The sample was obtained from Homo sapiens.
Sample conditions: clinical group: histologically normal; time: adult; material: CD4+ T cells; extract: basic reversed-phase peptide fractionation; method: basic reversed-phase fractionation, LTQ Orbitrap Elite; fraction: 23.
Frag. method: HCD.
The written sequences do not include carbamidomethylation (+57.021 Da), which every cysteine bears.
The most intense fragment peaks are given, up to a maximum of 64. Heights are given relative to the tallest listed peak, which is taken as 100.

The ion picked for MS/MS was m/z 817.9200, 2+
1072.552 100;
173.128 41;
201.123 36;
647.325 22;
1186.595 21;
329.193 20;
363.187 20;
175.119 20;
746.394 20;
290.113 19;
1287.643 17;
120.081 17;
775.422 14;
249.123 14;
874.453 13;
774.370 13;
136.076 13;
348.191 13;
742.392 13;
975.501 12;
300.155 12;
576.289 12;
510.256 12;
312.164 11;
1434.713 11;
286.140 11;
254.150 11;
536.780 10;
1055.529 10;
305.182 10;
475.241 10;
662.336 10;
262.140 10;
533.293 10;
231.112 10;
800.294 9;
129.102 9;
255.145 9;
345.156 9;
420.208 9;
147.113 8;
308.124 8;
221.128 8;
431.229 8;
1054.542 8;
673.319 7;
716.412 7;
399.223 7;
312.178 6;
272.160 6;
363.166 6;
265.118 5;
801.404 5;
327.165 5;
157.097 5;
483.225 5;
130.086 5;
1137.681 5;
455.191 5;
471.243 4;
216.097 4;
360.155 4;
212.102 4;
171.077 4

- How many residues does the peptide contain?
  The peptide is 14 residues long.

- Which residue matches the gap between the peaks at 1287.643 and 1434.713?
  Spacing 147.070 -> phenylalanine (F), residue mass 147.068.

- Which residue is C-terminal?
  Arginine, R.

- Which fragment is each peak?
  175.119  y1 +R
312.178  y2 +H
475.241  y3 +Y
576.289  y4 +T
647.325  y5 +A
746.394  y6 +V
874.453  y7 +Q
975.501  y8 +T
1072.552  y9 +P
536.780  y9++
1186.595  y10 +N
1287.643  y11 +T
1434.713  y12 +F
201.123  b2 +TV
348.191  b3 +F
1054.542  y9-H2O
1055.529  y9-NH3
431.229  b4-H2O
173.128  a2
212.102  internal-NP
216.097  internal-TN
221.128  internal-FT-CO
231.112  internal-FT-H2O
249.123  internal-FT
254.150  internal-VAT-H2O
265.118  internal-TY
272.160  internal-VAT
327.165  internal-PTQ
345.156  internal-FTN-H2O
363.166  internal-FTN
120.081  immonium F
136.076  immonium Y

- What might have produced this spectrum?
  TVFTNPTQVATYHR
Confidence: 0.99

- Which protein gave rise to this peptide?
  Runt-related transcription factor 3 (RUNX3, Q13761), residues 155 to 168.

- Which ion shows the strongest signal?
  mz=1072.552; ion=y9; description=the last 9 residues (PTQVATYHR), charge 1+

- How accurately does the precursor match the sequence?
  Calc. m/z 817.9179, error +2.6 ppm.

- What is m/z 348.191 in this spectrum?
  Peak at m/z 348.191, assigned b3: the first 3 residues (TVF), charge 1+.